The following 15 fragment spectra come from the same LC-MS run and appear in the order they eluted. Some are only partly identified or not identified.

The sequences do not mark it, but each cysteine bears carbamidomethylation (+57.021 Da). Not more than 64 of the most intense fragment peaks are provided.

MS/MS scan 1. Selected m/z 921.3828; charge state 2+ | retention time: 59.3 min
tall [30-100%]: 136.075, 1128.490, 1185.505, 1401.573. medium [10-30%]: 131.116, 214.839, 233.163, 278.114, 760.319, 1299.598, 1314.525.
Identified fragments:
  760.319 y6
  1128.490 y10
  1185.505 y11
  1401.573 y13
  278.114 b3
  136.075 imm. Y
Top candidate: GGYYSEGPAAEMEMGHR, 90%
Elemental formula: C77H112N22O27S2
Precursor mass error: +0.1 ppm
Bond coverage: 5 of 16
Protein match: FMN-dependent NADH:quinone oxidoreductase 2 (azoR2, O32224)

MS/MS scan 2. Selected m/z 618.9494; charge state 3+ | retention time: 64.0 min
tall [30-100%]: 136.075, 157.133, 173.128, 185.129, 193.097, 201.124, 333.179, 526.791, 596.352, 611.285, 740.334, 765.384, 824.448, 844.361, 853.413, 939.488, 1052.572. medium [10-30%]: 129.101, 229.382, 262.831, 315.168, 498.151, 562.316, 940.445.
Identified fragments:
  333.179 y3
  611.285 y5
  740.334 y6
  853.413 y7
  940.445 y8
  844.361 b9
  129.101 y1-H2O
  315.168 y3-H2O
Top candidate: M(ox)SHISTGGGASLEFMEGK, 90%
Elemental formula: C77H123N21O28S2
Precursor mass error: -1.3 ppm
Bond coverage: 6 of 17
Protein match: Phosphoglycerate kinase (pgk, P40924)

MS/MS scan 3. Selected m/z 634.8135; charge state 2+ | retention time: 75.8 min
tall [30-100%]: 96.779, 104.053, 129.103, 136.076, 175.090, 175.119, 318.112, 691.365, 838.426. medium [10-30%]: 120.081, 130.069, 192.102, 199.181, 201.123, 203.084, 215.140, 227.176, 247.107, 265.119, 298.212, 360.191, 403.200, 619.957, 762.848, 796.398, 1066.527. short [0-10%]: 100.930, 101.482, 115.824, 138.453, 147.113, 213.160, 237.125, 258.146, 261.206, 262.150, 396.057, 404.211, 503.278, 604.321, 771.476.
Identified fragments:
  147.113 y1
  404.211 y3
  503.278 y4
  604.321 y5
  691.365 y6
  838.426 y7
  1066.527 y9
  203.084 b2
  318.112 b3
  129.103 y1-H2O
  258.146 y2-H2O
  175.090 a2
  201.123 int TV
  104.053 imm. M
  120.081 imm. F
Top candidate: MADLFSTVQEK, 99%
Elemental formula: C55H89N13O19S
Precursor mass error: +0.5 ppm
Bond coverage: 8 of 10
Protein match: Phosphate acetyltransferase (pta, P39646)

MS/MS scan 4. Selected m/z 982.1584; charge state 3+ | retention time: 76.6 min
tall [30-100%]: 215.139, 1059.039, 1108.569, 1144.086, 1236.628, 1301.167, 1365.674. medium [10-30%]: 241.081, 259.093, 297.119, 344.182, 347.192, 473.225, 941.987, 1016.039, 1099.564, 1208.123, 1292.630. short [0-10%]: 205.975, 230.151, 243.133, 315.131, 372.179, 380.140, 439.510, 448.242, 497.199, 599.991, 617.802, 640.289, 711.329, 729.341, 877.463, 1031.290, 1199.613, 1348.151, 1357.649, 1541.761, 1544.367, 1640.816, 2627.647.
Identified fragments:
  347.192 y3
  448.242 y4
  1541.761 y15
  877.463 y17++
  941.987 y18++
  1059.039 y20++
  1108.569 y21++
  1144.086 y22++
  1208.123 y23++
  1236.628 y24++
  1365.674 y26++
  215.139 b2
  344.182 b3
  473.225 b4
  729.341 b7
  1099.564 y21-H2O++
  1199.613 y23-NH3++
  1292.630 y25-NH3++
  640.289 b6-H2O
  711.329 b7-H2O
  230.151 int TK
  241.081 int EE-H2O
  243.133 int LE
  259.093 int EE
  297.119 int EGQ-H2O
  315.131 int EGQ
  372.179 int LEE
Top candidate: TLEEGQAVSFEIVEGNRGPQAANVTKEA, 90%
Elemental formula: C125H202N36O46
Precursor mass error: -1.4 ppm
Bond coverage: 12 of 27
Protein match: Cold shock protein CspB (cspB, P32081)

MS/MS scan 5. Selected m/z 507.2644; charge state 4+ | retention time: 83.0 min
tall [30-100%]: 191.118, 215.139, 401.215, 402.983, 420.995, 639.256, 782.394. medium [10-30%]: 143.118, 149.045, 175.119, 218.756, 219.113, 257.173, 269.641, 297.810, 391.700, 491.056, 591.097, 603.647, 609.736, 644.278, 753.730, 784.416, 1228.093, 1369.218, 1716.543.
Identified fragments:
  175.119 y1
  401.215 y3
  269.641 y4++
  782.394 y6
  391.700 y6++
  219.113 b2
  191.118 a2
Top candidate: FAGLGEKLDALEPFHPER, 90%
Elemental formula: C93H140N24O27
Precursor mass error: -1.7 ppm
Bond coverage: 5 of 17
Protein match: Signal recognition particle protein (ffh, P37105)

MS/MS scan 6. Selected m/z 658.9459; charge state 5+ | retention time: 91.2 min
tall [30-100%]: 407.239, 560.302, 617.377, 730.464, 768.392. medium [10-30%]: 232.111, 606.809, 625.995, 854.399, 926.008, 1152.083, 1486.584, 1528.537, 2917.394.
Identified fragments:
  560.302 y5
  407.239 b4
  617.377 b6
  730.464 b7
Top candidate: HGIVPIICVGETLEEREAGKTNDLVADQVK, 60%; else anything else, 40%

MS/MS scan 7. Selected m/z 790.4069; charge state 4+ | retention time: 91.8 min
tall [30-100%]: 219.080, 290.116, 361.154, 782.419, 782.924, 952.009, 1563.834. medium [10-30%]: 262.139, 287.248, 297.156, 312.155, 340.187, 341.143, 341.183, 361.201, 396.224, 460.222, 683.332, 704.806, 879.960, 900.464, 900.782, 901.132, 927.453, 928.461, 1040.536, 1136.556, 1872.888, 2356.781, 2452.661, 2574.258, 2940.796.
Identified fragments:
  262.139 y2
  927.453 y8
  1040.536 y9
  1563.834 y14
  782.419 y14++
  952.009 y17++
  900.464 y25+++
  219.080 b2
  290.116 b3
  361.154 b4
  460.222 b5
  297.156 b4-CH4SO
  396.224 b5-CH4SO
  312.155 int PVD
  340.187 int PEI
  341.143 int NPE
  341.183 int PDK
  782.924 y14++ isotope
  928.461 y8 isotope
Top candidate: AM(ox)AAVGGDPDKINPEIPVDLVIDHSVQVDK, 90%
Elemental formula: C137H224N36O47S
Precursor mass error: +0.6 ppm
Bond coverage: 9 of 29
Protein match: Aconitate hydratase A (citB, P09339)

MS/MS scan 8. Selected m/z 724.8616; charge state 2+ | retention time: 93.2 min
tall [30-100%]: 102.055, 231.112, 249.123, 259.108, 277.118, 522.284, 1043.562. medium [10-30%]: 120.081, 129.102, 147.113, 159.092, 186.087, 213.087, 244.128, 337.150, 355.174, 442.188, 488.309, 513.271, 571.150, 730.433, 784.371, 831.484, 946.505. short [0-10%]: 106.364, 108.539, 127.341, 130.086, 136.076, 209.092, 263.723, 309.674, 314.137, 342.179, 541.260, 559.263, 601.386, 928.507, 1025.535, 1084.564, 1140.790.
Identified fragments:
  147.113 y1
  488.309 y4
  601.386 y5
  730.433 y6
  831.484 y7
  946.505 y8
  1043.562 y9
  522.284 y9++
  277.118 b2
  129.102 y1-H2O
  130.086 y1-NH3
  259.108 b2-H2O
  102.055 a1
  249.123 a2
  213.087 int PD
  314.137 int PDT
  120.081 imm. F
Top candidate: EFEPDTELDLLK, 99%
Elemental formula: C65H101N13O24
Precursor mass error: +0.3 ppm
Bond coverage: 8 of 11
Protein match: Adenine deaminase (adeC, P39761)

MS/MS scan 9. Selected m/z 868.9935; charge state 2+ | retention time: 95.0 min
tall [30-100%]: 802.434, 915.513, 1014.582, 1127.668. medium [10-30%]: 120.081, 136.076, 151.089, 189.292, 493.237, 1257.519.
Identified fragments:
  802.434 y8
  915.513 y9
  1014.582 y10
  1127.668 y11
  493.237 b6-H2O
Top candidate: IGGPADVLVIPSSVDAVK, 60%; else anything else, 40%

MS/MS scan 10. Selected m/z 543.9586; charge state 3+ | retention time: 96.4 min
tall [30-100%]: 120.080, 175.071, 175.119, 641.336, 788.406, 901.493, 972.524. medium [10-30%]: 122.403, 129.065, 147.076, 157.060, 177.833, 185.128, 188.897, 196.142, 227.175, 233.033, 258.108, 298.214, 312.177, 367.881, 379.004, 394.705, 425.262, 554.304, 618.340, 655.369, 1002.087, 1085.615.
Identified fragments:
  175.119 y1
  312.177 y2
  425.262 y3
  554.304 y4
  641.336 y5
  788.406 y6
  394.705 y6++
  901.493 y7
  972.524 y8
  1085.615 y9
  175.071 b2
  655.369 y11-NH3++
  157.060 b2-H2O
  147.076 a2
  185.128 int LA
  227.175 int IL
  258.108 int EQ
  298.214 int ILA
  120.080 imm. F
Top candidate: SSEQILALFSELHR, 99%
Elemental formula: C72H116N20O23
Precursor mass error: +1.1 ppm
Bond coverage: 10 of 13
Protein match: Uncharacterized ABC transporter ATP-binding protein YvrO (yvrO, O34979)

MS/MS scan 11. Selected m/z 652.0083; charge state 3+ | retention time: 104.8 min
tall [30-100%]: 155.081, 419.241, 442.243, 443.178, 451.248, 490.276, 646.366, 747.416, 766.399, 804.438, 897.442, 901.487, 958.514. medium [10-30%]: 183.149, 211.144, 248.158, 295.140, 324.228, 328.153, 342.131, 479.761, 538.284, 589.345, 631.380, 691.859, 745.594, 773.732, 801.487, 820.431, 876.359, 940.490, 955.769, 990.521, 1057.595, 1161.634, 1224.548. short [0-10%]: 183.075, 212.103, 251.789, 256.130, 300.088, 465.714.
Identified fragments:
  419.241 y3
  490.276 y4
  589.345 y5
  646.366 y6
  747.416 y7
  804.438 y8
  901.487 y9
  451.248 y9++
  958.514 y10
  479.761 y10++
  342.131 b3
  443.178 b4
  766.399 b7
  897.442 b8
  442.243 y9-H2O++
  155.081 int GP
  183.149 int PI-CO
  211.144 int PI
  212.103 int GPG
  256.130 int PGT
  324.228 int PII
  328.153 int PET
  538.284 int PETPI
Top candidate: DPETPIIMVGPGTGVAPFR, 99%
Elemental formula: C88H140N22O26S
Precursor mass error: +0.0 ppm
Bond coverage: 12 of 18

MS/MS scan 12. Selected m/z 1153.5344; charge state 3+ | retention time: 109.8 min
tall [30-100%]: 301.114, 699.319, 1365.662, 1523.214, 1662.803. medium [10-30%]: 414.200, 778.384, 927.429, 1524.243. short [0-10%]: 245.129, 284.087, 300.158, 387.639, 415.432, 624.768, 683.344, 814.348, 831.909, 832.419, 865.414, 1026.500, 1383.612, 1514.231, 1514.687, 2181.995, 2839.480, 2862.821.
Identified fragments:
  699.319 y6
  814.348 y7
  927.429 y8
  1026.500 y9
  683.344 y12++
  1662.803 y15
  831.909 y15++
  1523.214 y27++
  301.114 b3
  414.200 b4
  1514.687 y27-NH3++
  284.087 b3-NH3
  245.129 int PF
  300.158 int GEI
Top candidate: NGEIPFFTGIDSPYEEPEAPELVLDSGQHDR, 90%
Elemental formula: C153H224N38O54
Precursor mass error: -3.9 ppm
Bond coverage: 8 of 30
Protein match: Probable adenylyl-sulfate kinase (cysC, O34577)

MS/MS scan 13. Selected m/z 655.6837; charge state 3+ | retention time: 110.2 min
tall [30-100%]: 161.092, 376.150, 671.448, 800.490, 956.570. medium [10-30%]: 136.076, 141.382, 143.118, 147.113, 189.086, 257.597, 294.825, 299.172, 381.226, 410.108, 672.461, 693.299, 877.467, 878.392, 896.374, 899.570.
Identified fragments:
  147.113 y1
  671.448 y6
  800.490 y7
  899.570 y8
  956.570 y9
  189.086 b2
  896.374 b8
  693.299 b6-H2O
  161.092 a2
  299.172 int QGL
  376.150 int PYD
  136.076 imm. Y
Top candidate: TSPYDFQGLGVEGLQILK, 90%
Elemental formula: C90H141N21O28
Precursor mass error: +1.9 ppm
Bond coverage: 7 of 17
Protein match: Protein AroA(G) (aroA, P39912)

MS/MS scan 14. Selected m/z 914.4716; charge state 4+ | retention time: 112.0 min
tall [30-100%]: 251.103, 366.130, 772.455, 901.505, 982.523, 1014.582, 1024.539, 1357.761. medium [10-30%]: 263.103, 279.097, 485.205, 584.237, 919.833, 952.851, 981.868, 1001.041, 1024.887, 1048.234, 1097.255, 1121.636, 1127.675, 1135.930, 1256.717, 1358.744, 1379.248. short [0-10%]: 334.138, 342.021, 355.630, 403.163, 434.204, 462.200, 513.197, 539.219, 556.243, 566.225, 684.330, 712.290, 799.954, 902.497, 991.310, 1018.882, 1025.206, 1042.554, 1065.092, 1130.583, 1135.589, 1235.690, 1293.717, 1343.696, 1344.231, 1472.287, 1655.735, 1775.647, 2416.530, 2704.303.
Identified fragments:
  772.455 y7
  901.505 y8
  1014.582 y9
  1127.675 y10
  1256.717 y11
  1357.761 y12
  799.954 y15++
  1001.041 y19++
  1065.092 y20++
  1121.636 y21++
  1235.690 y23++
  1379.248 y26++
  919.833 y26+++
  952.851 y27+++
  1472.287 y28++
  981.868 y28+++
  1024.539 y29+++
  1048.234 y30+++
  1097.255 y31+++
  1135.589 y32+++
  251.103 b2
  366.130 b3
  513.197 b4
  584.237 b5
  712.290 b6
  566.225 b5-H2O
  485.205 a4
  556.243 a5
  263.103 int DF
  279.097 int YD
  334.138 int DFA
  434.204 int FAQS
  462.200 int DFAQ
  1135.930 y32+++ isotope
Top candidate: SYDFAQSVATDEVLKSDTVGAITEILEPVKETAK, 99%
Elemental formula: C161H260N38O58
Precursor mass error: +0.3 ppm
Bond coverage: 18 of 33
Protein match: Uncharacterized protein YjlC (yjlC, O34633)

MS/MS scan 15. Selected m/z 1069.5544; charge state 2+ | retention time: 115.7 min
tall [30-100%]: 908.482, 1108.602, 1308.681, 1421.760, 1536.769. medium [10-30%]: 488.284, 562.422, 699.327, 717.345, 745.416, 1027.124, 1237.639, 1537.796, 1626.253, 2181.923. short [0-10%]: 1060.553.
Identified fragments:
  488.284 y4
  745.416 y7
  908.482 y8
  1108.602 y10
  1237.639 y11
  1308.681 y12
  1421.760 y13
  1536.769 y14
  717.345 b8
  699.327 b8-H2O
  1060.553 precursor-H2O++
Top candidate: IGTSGSVDIAESIYSGLAELR, 90%
Elemental formula: C92H152N24O34
Precursor mass error: +1.9 ppm
Bond coverage: 8 of 20
Protein match: UPF0340 protein YwlG (ywlG, P39157)

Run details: Species in the dataset: Escherichia coli and Bacillus subtilis subsp. subtilis 6051-HGW. Sample conditions: strain: ATCC 6051; material: cells; medium: Bacillus minimal medium with glucose; treatment: glucose-2-13C labeling; dose: 0% 13C2 glucose (natural abundance). Proteolysis was carried out with trypsin. Acquisition details: instrument Q Exactive Plus, fragmentation HCD.